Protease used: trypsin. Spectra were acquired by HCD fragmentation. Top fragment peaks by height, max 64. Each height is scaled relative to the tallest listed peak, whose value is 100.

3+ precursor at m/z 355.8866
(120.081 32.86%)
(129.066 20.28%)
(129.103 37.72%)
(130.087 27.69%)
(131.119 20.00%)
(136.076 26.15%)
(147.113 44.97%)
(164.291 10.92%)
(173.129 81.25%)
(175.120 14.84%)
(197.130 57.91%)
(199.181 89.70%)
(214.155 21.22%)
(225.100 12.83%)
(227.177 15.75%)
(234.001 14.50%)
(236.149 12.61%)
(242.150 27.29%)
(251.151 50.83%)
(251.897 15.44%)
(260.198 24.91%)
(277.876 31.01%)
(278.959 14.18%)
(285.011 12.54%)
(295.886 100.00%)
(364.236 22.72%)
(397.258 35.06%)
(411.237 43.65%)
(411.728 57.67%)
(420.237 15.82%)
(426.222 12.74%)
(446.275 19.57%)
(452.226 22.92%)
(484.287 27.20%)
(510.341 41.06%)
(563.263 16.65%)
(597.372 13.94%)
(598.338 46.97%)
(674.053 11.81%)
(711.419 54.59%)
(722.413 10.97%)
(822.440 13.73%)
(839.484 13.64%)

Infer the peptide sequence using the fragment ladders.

The precursor at m/z 355.8866 with charge 3+ has a neutral mass of 1064.638 Da.

y series read C-terminus first; origin at water plus a proton (19.018):
y1 147.113: +128.095 = K
y2 260.198: +113.085 = L/I
y3 397.258: +137.060 = H
y4 484.287: +87.029 = S
y5 598.338: +114.051 = N
y6 711.419: +113.081 = L/I
y7 839.484: +128.065 = Q
Step from the final y ion to the whole peptide (MH+): 226.16 = a mass that would fit L/I + L/I

From these steps alone: <226.16>QLNSHLK. L = Leu or Ile.

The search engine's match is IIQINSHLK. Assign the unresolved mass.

- II: calculated 226.168, observed 226.16
The peptide's calculated mass is 1064.634 Da.

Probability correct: 99%
Interpreted peaks: 199.18 (a2), 411.73 (y7-17^2), 711.42 (y6), 598.34 (y5), 147.11 (y1), 411.24 (y7-18^2), 129.10 (y1-18), 397.26 (y3), 130.09 (y1-17), 484.29 (y4), 260.20 (y2), 452.23 (int. INSH), 420.24 (y7^2), 227.18 (b2), 822.44 (y7-17), 839.48 (y7)